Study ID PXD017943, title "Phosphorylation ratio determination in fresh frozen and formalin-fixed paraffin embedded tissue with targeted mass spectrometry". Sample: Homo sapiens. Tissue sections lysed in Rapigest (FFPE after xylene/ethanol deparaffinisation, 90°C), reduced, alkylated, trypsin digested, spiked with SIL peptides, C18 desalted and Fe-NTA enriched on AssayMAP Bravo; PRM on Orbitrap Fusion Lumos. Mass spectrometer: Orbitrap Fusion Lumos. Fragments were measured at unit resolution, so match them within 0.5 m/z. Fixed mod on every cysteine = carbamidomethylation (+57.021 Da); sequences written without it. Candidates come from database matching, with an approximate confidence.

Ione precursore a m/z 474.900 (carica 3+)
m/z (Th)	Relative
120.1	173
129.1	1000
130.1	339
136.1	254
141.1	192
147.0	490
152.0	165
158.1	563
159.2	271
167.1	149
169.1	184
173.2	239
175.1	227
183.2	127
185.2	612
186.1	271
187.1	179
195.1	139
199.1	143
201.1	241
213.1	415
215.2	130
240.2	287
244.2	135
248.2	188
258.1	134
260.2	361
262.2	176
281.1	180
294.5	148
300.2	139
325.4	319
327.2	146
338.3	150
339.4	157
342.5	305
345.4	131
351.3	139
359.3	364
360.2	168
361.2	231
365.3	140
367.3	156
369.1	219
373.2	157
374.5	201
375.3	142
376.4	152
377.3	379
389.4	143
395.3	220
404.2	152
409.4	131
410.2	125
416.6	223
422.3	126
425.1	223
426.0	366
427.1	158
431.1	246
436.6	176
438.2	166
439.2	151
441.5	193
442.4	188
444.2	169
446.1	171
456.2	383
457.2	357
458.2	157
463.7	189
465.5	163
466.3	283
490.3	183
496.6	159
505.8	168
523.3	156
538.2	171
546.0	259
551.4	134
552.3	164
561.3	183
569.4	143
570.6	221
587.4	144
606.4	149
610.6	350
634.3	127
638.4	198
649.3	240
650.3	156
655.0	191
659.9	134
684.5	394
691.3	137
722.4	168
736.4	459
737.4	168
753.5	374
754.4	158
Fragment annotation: 147.0 -> y1, 260.2 -> y2, 359.3 -> y3, 587.4 -> y5, 684.5 -> y6, 342.5 -> y6++, 490.3 -> y8++, 655.0 -> y11++, 444.2 -> b4, 129.1 -> y1-H2O, 569.4 -> y5-H2O, 377.3 -> y7-H3PO4++, 169.1 -> b2-NH3, 158.1 -> a2
Matches:
1) NAEEKS(+79.97)PLDVLK: very strong, 99%
Formula: C58H100N15O24P; Calculated monoisotopic mass: 1421.6803 Da; Cleavages seen: 7 of 11; Protein match: Voltage-dependent N-type calcium channel subunit alpha-1B (CACNA1B, Q00975); Protein positions: 406-417; Species: Homo sapiens; Neutral mass: 1421.678 Da; Residues the ladder does not order: A2-E4, K5-S6, L8-D9